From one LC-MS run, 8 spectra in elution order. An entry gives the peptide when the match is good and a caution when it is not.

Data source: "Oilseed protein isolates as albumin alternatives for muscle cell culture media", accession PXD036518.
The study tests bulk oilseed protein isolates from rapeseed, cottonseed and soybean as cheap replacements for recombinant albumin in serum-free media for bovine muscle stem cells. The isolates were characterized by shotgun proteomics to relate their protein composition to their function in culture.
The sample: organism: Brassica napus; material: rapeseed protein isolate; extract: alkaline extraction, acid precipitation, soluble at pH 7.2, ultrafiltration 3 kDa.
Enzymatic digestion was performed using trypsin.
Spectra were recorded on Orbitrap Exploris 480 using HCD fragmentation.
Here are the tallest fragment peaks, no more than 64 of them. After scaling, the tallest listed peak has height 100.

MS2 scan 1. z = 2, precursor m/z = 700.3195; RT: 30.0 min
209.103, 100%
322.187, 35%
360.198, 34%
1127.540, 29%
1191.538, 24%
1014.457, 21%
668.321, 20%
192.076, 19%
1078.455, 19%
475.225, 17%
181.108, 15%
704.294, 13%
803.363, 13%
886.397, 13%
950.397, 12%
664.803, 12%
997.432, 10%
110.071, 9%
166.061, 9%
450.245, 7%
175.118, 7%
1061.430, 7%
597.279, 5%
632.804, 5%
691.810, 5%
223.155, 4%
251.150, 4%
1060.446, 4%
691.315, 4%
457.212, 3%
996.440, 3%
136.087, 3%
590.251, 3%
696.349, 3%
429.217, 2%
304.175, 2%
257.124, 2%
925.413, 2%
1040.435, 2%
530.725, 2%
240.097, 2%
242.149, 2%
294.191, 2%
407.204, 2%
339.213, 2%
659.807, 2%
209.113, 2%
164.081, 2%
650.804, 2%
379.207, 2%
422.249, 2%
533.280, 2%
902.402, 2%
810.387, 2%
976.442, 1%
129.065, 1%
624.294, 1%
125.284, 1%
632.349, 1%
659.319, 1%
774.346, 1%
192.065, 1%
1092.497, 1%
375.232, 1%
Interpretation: AHIQM[+15.9949]VNDN[+0.9840]GQR (prob. 99%)
Cleavages seen: 10 of 11 | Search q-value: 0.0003 | Measured neutral mass: 1398.624 Da | Residues the ladder does not order: G10-Q11
Fragment annotation: 110.071 (imm(H)); 175.118 (y1); 181.108 (a2); 209.103 (b2); 223.155 (int. HI-CO); 242.149 (int. IQ); 251.150 (int. HI); 294.191 (a3); 304.175 (b3-H2O); 322.187 (b3); 360.198 (y3); 379.207 (int. HIQ); 422.249 (a4); 450.245 (b4); 457.212 (y4-H2O); 475.225 (y4); 530.725 (y9-H2O++); 533.280 (b5-CH4SO); 590.251 (y5); 597.279 (b5); 632.349 (b6-CH4SO); 632.804 (y11-CH4SO++); 664.803 (y11++); 668.321 (parent-CH4SO++); 691.315 (parent-H2O++); 691.810 (parent-NH3++); 696.349 (b6); 704.294 (y6); 803.363 (y7); 810.387 (b7); 886.397 (y8-CH4SO); 925.413 (b8); 950.397 (y8); 976.442 (b9-CH4SO); 1014.457 (y9-CH4SO); 1040.435 (b9); 1060.446 (y9-H2O); 1061.430 (y9-NH3); 1078.455 (y9); 1127.540 (y10-CH4SO); 1191.538 (y10)

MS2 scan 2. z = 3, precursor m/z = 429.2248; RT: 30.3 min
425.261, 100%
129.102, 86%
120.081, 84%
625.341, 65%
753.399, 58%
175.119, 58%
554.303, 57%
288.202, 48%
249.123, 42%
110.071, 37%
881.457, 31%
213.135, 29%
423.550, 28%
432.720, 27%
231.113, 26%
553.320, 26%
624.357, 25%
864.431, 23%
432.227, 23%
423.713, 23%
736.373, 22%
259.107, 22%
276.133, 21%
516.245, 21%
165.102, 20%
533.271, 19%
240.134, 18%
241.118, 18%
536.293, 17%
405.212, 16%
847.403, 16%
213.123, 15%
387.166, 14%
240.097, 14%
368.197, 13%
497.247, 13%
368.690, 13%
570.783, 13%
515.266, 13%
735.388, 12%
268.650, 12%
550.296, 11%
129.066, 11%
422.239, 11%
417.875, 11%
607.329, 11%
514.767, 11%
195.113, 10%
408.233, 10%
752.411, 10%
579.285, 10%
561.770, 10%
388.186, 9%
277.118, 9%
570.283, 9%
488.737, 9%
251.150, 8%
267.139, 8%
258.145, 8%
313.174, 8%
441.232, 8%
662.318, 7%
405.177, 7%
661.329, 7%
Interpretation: KEFQQAQ[+0.9840]HLR (prob. 95%)
Cleavages seen: 9 of 9 | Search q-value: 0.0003 | Measured neutral mass: 1284.653 Da | Residues the ladder does not order: none
Fragment annotation: 110.071 (imm(H)); 120.081 (imm(F)); 175.119 (y1); 213.135 (y3++); 240.134 (b2-H2O); 241.118 (b2-NH3); 249.123 (int. EF-CO); 251.150 (int. HL); 258.145 (b2); 259.107 (int. EF-H2O); 267.139 (b4++); 276.133 (int. FQ); 277.118 (int. EF); 288.202 (y2); 313.174 (y5++); 368.690 (y6-NH3++); 387.166 (int. EFQ-H2O); 388.186 (b3-NH3); 405.177 (int. EFQ); 405.212 (b3); 408.233 (y3-NH3); 423.550 (parent-NH3+++); 425.261 (y3); 432.720 (y7-NH3++); 441.232 (y7++); 514.767 (y8++); 515.266 (y8++ isotope); 516.245 (b4-NH3); 533.271 (b4); 536.293 (y4-H2O); 554.303 (y4); 570.283 (y9-H2O++); 570.783 (y9-H2O++ isotope); 579.285 (y9++); 625.341 (y5); 661.329 (b5); 736.373 (y6-NH3); 753.399 (y6); 864.431 (y7-NH3); 881.457 (y7)

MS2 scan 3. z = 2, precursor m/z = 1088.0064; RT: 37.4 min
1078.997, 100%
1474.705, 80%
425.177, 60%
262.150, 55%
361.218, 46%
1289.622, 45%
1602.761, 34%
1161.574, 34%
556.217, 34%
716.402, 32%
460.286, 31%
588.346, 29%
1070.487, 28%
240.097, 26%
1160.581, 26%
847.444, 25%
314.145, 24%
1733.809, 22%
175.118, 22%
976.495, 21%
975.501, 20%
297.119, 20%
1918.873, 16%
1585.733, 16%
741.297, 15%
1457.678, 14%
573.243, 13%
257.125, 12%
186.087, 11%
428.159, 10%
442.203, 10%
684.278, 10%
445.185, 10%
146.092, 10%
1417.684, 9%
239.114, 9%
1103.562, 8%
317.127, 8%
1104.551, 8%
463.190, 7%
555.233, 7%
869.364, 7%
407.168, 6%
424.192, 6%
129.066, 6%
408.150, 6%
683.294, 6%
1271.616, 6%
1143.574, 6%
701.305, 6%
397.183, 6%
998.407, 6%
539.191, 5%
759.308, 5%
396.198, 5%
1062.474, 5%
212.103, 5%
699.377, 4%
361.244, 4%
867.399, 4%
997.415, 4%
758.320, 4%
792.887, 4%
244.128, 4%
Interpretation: QQGQMQGQQ[+0.9840]GQQMQQVVSR (prob. 95%)
Cleavages seen: 17 of 18 | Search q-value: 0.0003 | Organism: Brassica napus | Measured neutral mass: 2173.998 Da | Residues the ladder does not order: none
Fragment annotation: 175.118 (y1); 186.087 (int. QG); 239.114 (b2-H2O); 240.097 (b2-NH3); 257.125 (b2); 262.150 (y2); 297.119 (b3-NH3); 314.145 (b3); 317.127 (int. GQM); 361.218 (y3); 424.192 (b4-H2O); 425.177 (b4-NH3); 442.203 (b4); 445.185 (int. QGQM); 460.286 (y4); 555.233 (b5-H2O); 556.217 (b5-NH3); 573.243 (b5); 588.346 (y5); 683.294 (b6-H2O); 684.278 (b6-NH3); 699.377 (y6-NH3); 701.305 (b6); 716.402 (y6); 741.297 (b7-NH3); 758.320 (b7); 792.887 (y14-H2O++); 847.444 (y7); 867.399 (y15++); 869.364 (b8-NH3); 975.501 (y8); 997.415 (b9-H2O); 998.407 (b9-NH3); 1078.997 (parent-H2O++); 1103.562 (y9); 1160.581 (y10); 1271.616 (y11-H2O); 1289.622 (y11); 1417.684 (y12); 1457.678 (y13-NH3); 1474.705 (y13); 1585.733 (y14-NH3); 1602.761 (y14); 1733.809 (y15); 1918.873 (y17)

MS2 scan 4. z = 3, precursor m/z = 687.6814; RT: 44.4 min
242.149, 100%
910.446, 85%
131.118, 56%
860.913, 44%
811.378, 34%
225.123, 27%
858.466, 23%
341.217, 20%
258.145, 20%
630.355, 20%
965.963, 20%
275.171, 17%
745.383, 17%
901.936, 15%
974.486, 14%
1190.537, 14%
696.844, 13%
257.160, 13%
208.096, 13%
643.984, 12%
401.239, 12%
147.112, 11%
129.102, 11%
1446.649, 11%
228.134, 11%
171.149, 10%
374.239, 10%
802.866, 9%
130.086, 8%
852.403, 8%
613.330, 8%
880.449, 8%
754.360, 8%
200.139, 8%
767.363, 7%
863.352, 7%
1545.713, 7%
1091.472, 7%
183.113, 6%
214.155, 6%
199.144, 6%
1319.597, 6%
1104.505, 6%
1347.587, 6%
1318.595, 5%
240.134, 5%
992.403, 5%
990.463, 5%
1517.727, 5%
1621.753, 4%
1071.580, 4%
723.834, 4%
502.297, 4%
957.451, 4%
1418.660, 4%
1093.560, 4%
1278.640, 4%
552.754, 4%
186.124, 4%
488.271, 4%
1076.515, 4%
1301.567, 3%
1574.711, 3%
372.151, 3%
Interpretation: no confident match
Measured neutral mass: 2060.022 Da

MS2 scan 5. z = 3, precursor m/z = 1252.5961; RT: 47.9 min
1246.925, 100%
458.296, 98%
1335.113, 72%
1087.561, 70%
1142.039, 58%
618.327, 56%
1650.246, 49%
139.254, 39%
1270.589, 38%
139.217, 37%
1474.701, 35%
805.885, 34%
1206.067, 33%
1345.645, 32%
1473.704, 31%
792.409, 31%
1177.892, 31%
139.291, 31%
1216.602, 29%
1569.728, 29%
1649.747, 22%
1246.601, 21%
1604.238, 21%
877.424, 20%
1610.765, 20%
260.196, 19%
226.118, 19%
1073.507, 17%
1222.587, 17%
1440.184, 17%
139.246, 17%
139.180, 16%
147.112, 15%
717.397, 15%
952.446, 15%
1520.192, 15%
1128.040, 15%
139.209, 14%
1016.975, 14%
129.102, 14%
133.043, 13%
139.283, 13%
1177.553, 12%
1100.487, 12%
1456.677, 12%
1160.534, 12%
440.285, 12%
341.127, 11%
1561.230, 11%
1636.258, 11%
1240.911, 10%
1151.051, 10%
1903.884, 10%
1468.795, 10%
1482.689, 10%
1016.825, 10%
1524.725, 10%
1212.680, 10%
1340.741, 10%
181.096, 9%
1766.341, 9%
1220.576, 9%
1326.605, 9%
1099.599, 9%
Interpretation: PQGPQQRPPLLQQC[+57.0215]C[+57.0215]N[+0.9840]ELHQEEPLC[+57.0215]VC[+57.0215]PTLK (prob. 98%)
Cleavages seen: 19 of 30 | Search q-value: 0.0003 | Measured neutral mass: 3754.766 Da | Residues the ladder does not order: P1-Q2, G3-R7, P8-L10, C14-N16, P23-L24, P28-T29
Fragment annotation: 129.102 (y1-H2O); 133.043 (imm(C(cam))); 147.112 (y1); 226.118 (b2); 260.196 (y2); 440.285 (y4-H2O); 458.296 (y4); 618.327 (y5); 717.397 (y6); 792.409 (b7); 805.885 (y13++); 877.424 (y7); 952.446 (b16++); 1016.975 (b17++); 1073.507 (b18++); 1087.561 (y9); 1099.599 (b10); 1142.039 (b19++); 1177.553 (y29+++); 1177.892 (y29+++ isotope); 1206.067 (b20++); 1212.680 (b11); 1216.602 (y10); 1246.601 (parent-H2O+++); 1246.925 (parent-NH3+++); 1270.589 (b21++); 1326.605 (b22-NH3++); 1335.113 (b22++); 1340.741 (b12); 1345.645 (y11); 1440.184 (b24++); 1456.677 (y12-NH3); 1468.795 (b13); 1473.704 (y12); 1474.701 (y12 isotope); 1482.689 (y24++); 1520.192 (b25++); 1569.728 (b26++); 1610.765 (y13); 1649.747 (b27++); 1650.246 (b27++ isotope); 1903.884 (b16)

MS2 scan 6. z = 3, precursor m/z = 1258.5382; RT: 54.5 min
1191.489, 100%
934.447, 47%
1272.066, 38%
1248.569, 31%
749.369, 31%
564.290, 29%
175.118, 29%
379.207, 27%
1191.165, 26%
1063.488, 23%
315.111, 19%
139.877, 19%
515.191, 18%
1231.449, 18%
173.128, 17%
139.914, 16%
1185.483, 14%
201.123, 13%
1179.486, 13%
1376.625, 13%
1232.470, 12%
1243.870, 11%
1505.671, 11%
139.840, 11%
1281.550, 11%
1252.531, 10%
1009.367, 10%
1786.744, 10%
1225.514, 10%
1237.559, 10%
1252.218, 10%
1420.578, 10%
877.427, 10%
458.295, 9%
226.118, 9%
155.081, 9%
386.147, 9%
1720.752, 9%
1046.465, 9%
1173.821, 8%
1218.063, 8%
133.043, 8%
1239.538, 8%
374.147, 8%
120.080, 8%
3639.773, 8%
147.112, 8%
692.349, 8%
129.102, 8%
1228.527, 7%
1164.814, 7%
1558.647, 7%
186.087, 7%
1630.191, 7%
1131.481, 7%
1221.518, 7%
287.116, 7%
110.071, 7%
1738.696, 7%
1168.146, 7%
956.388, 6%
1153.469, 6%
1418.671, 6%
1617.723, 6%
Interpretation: VTPGC[+57.0215]AETFM[+15.9949]DSPVFGQGQGQ[+0.9840]EQGQGQ[+0.9840]GQGQGQGFR (prob. 20%); VTPGC[+57.0215]AETFM[+15.9949]DSPVFGQGQ[+0.9840]GQEQGQGQ[+0.9840]GQGQGQGFR (prob. 15%); VTPGC[+57.0215]AETFM[+15.9949]DSPVFGQ[+0.9840]GQGQEQGQGQ[+0.9840]GQGQGQGFR (prob. 15%); VTPGC[+57.0215]AETFM[+15.9949]DSPVFGQGQGQEQ[+0.9840]GQGQ[+0.9840]GQGQGQGFR (prob. 10%); something unlisted (prob. 40%)
Measured neutral mass: 3772.593 Da
Fragment annotation (first sequence): 120.080 (imm(F)); 133.043 (imm(C(cam))); 173.128 (a2); 175.118 (y1); 201.123 (b2); 315.111 (int. PGC[+57.0215]); 379.207 (y3); 386.147 (int. PGC[+57.0215]A); 515.191 (int. PGC[+57.0215]AE); 564.290 (y5); 692.349 (y6); 749.369 (y7); 877.427 (y8); 934.447 (y9); 1046.465 (y10-NH3); 1063.488 (y10); 1225.514 (y35+++); 1248.569 (y12); 1252.531 (parent-H2O+++); 1630.191 (y31++)

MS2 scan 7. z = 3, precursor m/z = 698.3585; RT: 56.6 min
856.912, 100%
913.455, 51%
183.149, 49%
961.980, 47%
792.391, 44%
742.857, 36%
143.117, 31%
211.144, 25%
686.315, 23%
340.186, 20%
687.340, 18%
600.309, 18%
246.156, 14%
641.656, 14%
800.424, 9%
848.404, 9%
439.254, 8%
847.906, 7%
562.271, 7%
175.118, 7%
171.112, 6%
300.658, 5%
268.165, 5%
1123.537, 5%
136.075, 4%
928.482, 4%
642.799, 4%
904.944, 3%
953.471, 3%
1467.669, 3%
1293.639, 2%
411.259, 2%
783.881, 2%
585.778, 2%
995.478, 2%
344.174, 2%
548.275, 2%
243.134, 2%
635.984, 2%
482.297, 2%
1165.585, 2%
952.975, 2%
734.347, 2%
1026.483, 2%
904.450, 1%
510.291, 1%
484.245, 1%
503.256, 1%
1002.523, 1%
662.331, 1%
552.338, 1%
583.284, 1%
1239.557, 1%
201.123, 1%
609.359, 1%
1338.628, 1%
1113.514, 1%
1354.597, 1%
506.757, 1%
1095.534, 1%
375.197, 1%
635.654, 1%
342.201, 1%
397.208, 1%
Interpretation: unidentified
Measured neutral mass: 2092.054 Da

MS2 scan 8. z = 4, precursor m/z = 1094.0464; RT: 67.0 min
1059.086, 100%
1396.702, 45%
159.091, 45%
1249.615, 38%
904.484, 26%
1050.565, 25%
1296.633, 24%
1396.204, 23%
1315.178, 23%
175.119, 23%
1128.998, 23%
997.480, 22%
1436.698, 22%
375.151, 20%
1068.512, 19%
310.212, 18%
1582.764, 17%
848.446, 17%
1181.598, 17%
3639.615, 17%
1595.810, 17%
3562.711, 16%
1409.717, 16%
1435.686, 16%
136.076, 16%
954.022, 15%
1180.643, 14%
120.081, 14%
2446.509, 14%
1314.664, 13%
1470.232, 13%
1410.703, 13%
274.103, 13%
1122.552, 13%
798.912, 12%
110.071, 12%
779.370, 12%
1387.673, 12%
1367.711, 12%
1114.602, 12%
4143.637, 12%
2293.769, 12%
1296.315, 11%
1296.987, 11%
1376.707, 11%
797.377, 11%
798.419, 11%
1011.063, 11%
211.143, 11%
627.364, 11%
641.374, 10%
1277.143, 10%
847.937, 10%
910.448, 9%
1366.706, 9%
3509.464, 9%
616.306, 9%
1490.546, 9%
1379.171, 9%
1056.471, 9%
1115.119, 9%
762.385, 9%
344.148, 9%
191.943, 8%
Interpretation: TGDTIATHPGVAQWFYNDGNQ[-17.0265]PLVIVSVLDLASHQNQLDR (prob. 55%); TGDTIATHPGVAQWFYN[-17.0265]DGNQPLVIVSVLDLASHQNQLDR (prob. 10%); TGDTIATHPGVAQWFYNDGN[-17.0265]QPLVIVSVLDLASHQNQLDR (prob. 10%); something unlisted (prob. 25%)
Measured neutral mass: 4372.156 Da
Fragment annotation (first sequence): 110.071 (imm(H)); 120.081 (imm(F)); 136.076 (imm(Y)); 159.091 (imm(W)); 175.119 (y1); 211.143 (int. PL); 274.103 (b3); 310.212 (int. PLV); 375.151 (b4); 616.306 (b13-H2O++); 779.370 (b8-H2O); 797.377 (b8); 847.937 (y15++); 848.446 (y15++ isotope); 904.484 (y16++); 910.448 (y7); 954.022 (y17++); 997.480 (y8); 1050.565 (y19-NH3++); 1059.086 (y19++); 1068.512 (y9); 1114.602 (y20++); 1128.998 (b21++); 1181.598 (y10); 1249.615 (b13); 1296.633 (y11); 1314.664 (y24++); 1396.204 (y25++); 1396.702 (y25++ isotope); 1409.717 (y12); 1435.686 (b14); 1436.698 (b14 isotope); 1582.764 (b15); 1595.810 (y14)